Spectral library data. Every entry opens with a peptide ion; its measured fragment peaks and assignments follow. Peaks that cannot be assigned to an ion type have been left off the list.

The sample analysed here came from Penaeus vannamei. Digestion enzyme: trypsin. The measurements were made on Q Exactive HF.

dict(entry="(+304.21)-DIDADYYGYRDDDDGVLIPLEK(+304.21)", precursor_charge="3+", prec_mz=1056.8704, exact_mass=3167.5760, mz=[136.075, 340.186, 387.148, 420.237, 451.325, 533.316, 580.357, 648.346, 790.498, 834.412, 941.406, 997.458, 998.917, 1076.960, 1133.520, 1190.038], intensity=[0.20, 0.16, 0.22, 0.93, 0.47, 0.16, 0.16, 0.40, 1.00, 0.32, 0.20, 0.10, 0.30, 0.21, 0.30, 0.21], label=["imm Y", "int PLE", "int DDGV", "b1", "y1", "b2", "y2", "b3", "y4", "b5", "b13²⁺", "b6", "b14²⁺", "b16²⁺", "b17²⁺", "b18²⁺"])
Match confidence: 99%

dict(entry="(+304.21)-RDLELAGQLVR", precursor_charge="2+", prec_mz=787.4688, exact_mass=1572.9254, mz=[101.071, 158.093, 175.119, 461.308, 576.338, 594.335, 756.466, 778.451, 778.957, 818.460, 998.614, 1113.612], intensity=[0.13, 0.12, 1.00, 0.12, 0.14, 0.33, 0.13, 0.12, 0.85, 0.11, 0.17, 0.12], label=["imm Q", "y1-NH3", "y1", "b1", "b2", "b8²⁺", "y7", "parent-H2O²⁺", "parent-NH3²⁺", "b4", "y9", "y10"])
Match confidence: 95%

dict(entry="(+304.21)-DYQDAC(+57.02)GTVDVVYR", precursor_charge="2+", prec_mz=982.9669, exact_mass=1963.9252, mz=[136.075, 158.092, 175.119, 321.156, 338.182, 420.232, 437.250, 536.318, 555.301, 583.295, 651.351, 711.357, 826.377, 897.417, 908.482, 974.475, 1057.445, 1068.516, 1069.516, 1139.552, 1254.573, 1382.642, 1429.600, 1528.680, 1545.700], intensity=[0.17, 0.09, 0.44, 0.15, 0.07, 1.00, 0.10, 0.65, 0.11, 0.16, 0.08, 0.12, 0.27, 0.11, 0.09, 0.06, 0.05, 0.06, 0.07, 0.31, 0.12, 0.07, 0.09, 0.05, 0.18], label=["imm Y", "y1-NH3", "y1", "y2-NH3", "y2", "b1", "y3", "y4", "a2", "b2", "y5", "b3", "b4", "b5", "y8", "parent-NH3²⁺", "b6", "y9", "y9 iso1", "y10", "y11", "y12", "b10", "b11", "y13"])
Match confidence: 99%

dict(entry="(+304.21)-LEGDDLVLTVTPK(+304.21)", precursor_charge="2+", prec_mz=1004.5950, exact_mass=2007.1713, mz=[229.118, 390.298, 418.293, 451.314, 547.337, 548.368, 604.360, 649.418, 719.383, 748.489, 834.413, 849.534, 947.498, 962.626, 1046.565, 1159.653, 1242.687, 1260.690, 1341.770, 1442.790], intensity=[0.09, 0.07, 0.46, 0.53, 0.27, 1.00, 0.07, 0.22, 0.17, 0.08, 0.33, 0.11, 0.30, 0.09, 0.35, 0.22, 0.11, 0.07, 0.08, 0.09], label=["int DL", "a1", "b1", "y1", "b2", "y2", "b3", "y3", "b4", "y4", "b5", "y5", "b6", "y6", "b7", "b8", "b9-H2O", "b9", "b10-H2O", "b11-H2O"])
Match confidence: 99%

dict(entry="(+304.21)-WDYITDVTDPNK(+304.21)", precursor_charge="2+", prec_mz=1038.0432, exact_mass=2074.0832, mz=[136.076, 159.091, 451.313, 463.292, 491.286, 565.355, 606.313, 662.409, 741.374, 769.376, 882.463, 977.563, 1098.533, 1193.620, 1197.607, 1413.677], intensity=[0.36, 0.11, 0.50, 0.09, 0.21, 0.09, 0.43, 1.00, 0.06, 0.23, 0.19, 0.06, 0.17, 0.07, 0.07, 0.22], label=["imm Y", "imm W", "y1", "a1", "b1", "y2", "b2", "y3", "a3", "b3", "b4", "y6", "b6", "y8", "b7", "b9"])
Match confidence: 99%